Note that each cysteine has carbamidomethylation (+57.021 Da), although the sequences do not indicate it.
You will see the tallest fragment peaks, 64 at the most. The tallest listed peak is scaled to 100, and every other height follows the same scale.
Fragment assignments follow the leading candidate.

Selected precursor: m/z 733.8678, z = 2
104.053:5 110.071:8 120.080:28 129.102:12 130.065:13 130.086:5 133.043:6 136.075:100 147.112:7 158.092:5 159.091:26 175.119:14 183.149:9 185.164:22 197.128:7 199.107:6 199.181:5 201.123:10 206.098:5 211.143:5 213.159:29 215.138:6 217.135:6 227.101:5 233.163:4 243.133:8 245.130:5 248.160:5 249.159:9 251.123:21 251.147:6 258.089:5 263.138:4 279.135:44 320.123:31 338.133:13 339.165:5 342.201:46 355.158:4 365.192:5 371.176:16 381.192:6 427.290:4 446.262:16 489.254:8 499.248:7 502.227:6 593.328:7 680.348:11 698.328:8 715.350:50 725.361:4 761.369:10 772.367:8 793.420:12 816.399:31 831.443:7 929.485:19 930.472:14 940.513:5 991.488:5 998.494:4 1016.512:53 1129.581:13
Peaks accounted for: 175.119 y1, 489.254 y3, 715.350 y5, 816.399 y6, 929.485 y7, 1016.512 y8, 338.133 b3, 158.092 y1-NH3, 698.328 y5-NH3, 998.494 y8-H2O, 320.123 b3-H2O, 725.361 prec-NH3²⁺, 197.128 LT-H2O internal, 199.107 TP internal, 201.123 LS internal, 215.138 LT internal, 227.101 PE internal, 355.158 PEQ internal, 136.075 imm. Y, 159.091 imm. W
Proposed peptide: SSYLSLTPEQWR [very strong]
Modified residues: none
Monoisotopic mass: 1465.7201 Da
Mass error: +0.6 ppm
Share of listed intensity explained: 46%
Backbone bonds with an ion: 7 of 11
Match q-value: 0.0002
Protein match: Immunoglobulin lambda-like polypeptide 1 (IGLL1, P15814)
Species: Homo sapiens
Stretches of unproven order: S1-Y3, P8-E9, Q10-W11

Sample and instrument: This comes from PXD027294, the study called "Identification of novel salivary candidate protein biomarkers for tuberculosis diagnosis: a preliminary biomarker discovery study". The origin of the sample is Homo sapiens. Recorded for this sample: material: saliva. The proteins had been digested by trypsin. Acquired on Q Exactive with HCD.